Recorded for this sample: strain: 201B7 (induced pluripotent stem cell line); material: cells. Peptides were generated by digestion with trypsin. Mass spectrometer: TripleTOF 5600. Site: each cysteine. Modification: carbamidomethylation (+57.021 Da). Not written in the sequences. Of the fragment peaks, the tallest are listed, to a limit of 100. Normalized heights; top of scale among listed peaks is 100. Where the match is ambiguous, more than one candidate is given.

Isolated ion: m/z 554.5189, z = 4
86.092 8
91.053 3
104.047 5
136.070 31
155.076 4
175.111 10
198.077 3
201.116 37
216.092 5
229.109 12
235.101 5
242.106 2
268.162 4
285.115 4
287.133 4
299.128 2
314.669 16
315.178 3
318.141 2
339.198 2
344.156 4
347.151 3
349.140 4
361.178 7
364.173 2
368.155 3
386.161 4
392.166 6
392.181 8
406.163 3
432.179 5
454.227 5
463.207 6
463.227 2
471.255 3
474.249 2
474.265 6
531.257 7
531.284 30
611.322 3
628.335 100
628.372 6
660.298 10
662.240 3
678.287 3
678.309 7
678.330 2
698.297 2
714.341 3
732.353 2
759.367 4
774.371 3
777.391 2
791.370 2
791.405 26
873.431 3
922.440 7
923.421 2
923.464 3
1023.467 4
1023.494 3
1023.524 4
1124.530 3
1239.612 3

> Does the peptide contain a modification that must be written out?
Negative.

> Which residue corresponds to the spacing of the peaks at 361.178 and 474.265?
gap=113.087; residue=leucine or isoleucine (L/I); residue mass=113.084

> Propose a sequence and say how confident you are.
DLYANTVLSGGTTMYPGIADR
Certainty: 99%

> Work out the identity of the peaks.
mz,ion
628.335,y(6)
531.284,y(5)
791.405,y(7)
314.669,y(6)++
660.298,b(6)-H2O
392.181,b(3)
361.178,y(3)
922.440,y(8)
678.309,b(6)
474.265,y(4)
454.227,PGIAD internal
759.367,b(7)-H2O
344.156,y(3)-NH3
268.162,PGI internal
287.133,ANT internal
1023.494,y(9)
611.322,y(6)-NH3
873.431,b(8)-NH3
774.371,y(7)-NH3
1124.530,y(10)
339.198,PGIA internal
463.227,b(4)
318.141,YPG internal
777.391,b(7)

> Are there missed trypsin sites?
There are none.

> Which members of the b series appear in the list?
b3, b4, b6 and b7.